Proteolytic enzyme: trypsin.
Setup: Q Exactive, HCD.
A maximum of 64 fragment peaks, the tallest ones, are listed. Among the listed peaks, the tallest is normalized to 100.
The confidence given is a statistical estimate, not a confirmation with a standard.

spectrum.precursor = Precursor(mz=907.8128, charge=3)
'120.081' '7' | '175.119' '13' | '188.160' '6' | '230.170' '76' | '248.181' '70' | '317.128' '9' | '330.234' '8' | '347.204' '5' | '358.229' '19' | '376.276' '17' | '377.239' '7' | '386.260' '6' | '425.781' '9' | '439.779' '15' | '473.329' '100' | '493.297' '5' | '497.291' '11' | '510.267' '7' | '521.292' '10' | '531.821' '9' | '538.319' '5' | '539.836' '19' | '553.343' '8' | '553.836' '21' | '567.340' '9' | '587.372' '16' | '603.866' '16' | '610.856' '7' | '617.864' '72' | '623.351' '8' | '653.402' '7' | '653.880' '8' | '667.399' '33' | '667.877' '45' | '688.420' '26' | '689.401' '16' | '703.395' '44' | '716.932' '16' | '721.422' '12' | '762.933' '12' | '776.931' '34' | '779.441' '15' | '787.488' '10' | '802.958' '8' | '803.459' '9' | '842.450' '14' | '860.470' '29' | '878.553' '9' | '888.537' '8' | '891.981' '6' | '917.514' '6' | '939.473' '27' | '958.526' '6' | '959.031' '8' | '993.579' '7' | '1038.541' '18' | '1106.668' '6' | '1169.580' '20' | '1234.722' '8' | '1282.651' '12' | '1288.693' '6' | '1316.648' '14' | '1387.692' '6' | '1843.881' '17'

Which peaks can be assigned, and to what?
immonium F 120.081
y1 175.119
whole tag 230.170
internal VC[Carbamidomethyl]G 317.128
a1 330.234
y3 347.204
b1 358.229
b3²⁺ 439.779
a2 493.297
y4 510.267
b2 521.292
b5²⁺ 531.821
b6²⁺ 567.340
b7²⁺ 610.856
y5 623.351
b8²⁺ 667.877
b9²⁺ 703.395
b10²⁺ 776.931
y7 779.441
b11²⁺ 842.450
b3 878.553
b12²⁺ 891.981
y8 939.473
y9 1038.541
y10 1169.580
y11 1316.648
y12 1387.692
y17 1843.881

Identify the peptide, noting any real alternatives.
[TMT6plex]-QYK[TMT6plex]PSASNAFMVC[Carbamidomethyl]GVLYATR, 99%

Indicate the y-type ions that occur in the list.
y1, y3, y4, y5, y7, y8, y9, y10, y11, y12 and y17.